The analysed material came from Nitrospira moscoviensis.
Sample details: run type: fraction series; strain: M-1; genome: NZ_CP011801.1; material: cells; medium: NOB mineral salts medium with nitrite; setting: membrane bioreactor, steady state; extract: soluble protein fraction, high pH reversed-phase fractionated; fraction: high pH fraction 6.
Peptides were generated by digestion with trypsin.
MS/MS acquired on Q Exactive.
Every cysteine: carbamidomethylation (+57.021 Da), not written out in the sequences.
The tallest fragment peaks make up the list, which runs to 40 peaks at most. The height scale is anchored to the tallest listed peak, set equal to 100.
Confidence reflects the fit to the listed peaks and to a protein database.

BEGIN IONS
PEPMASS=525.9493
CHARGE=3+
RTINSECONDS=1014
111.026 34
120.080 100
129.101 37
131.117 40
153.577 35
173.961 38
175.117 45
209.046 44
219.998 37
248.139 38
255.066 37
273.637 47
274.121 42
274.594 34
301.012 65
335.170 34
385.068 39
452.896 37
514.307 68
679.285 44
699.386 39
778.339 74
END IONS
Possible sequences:
1. KAAQM(ox)ALFGQPNKR	high
Modified residues: oxidation on M5 | Chemical formula: C68H114N22O19S | Bonds covered: 4 of 13 | Taxon: Nitrospira moscoviensis | Precursor neutral mass: 1574.826 Da
Ions assigned: 175.117 = y1 | 514.307 = y4 | 699.386 = y6 | 273.637 = b5²⁺ | 120.080 = imm F